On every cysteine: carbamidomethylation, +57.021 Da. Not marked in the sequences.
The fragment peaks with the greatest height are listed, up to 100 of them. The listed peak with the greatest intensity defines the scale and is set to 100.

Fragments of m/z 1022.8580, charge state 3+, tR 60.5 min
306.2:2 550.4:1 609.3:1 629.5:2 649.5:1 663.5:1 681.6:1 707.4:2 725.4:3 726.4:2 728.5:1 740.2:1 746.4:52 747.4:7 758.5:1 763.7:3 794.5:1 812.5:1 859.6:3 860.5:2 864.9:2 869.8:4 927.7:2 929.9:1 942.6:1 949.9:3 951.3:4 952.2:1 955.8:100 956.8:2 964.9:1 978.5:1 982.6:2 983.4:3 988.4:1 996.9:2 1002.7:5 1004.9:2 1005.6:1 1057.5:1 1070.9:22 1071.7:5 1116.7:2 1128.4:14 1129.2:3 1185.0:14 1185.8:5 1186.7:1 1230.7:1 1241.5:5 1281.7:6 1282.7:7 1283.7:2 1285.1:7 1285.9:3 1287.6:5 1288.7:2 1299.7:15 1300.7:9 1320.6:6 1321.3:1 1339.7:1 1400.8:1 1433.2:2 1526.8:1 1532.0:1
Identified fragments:
ion	m/z
y14 2+	763.7
y16 2+ +PD	869.8
y17 2+ +Y	951.3
y20 2+ +PAA	1070.9
y21 2+ +D	1128.4
y22 2+ +L	1185.0
y24 2+ +SI	1285.1
y25 2+ +A	1320.6
y28 2+ +PGA	1433.2
y28 3+	955.8
b10	927.7
y21-H2O 3+	746.4
Peptide call: TTPGAASILDPAAYPDLPGCDVVRPLQSGK - probable, 90%
PTMs: only the fixed ones
Elemental formula: C134H216N36O44S
Precursor error: +1.0 ppm
Bonds covered: 9 of 29
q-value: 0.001
Organism: Trypanosoma brucei
Residues whose order the peaks leave open: P3-A5, S7-I8, P11-A13, P15-D16, L17-K30

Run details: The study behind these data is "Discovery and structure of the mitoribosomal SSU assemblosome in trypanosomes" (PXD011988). Taxon: Trypanosoma brucei brucei TREU927. Conditions of this sample: strain: TREU927; material: affinity-purified mitoribosomal small subunit assembly intermediate. Peptides were produced with trypsin as the protease. The experiment used LTQ Orbitrap Elite as its mass spectrometer. MS2 resolution: low (0.5 m/z tolerance).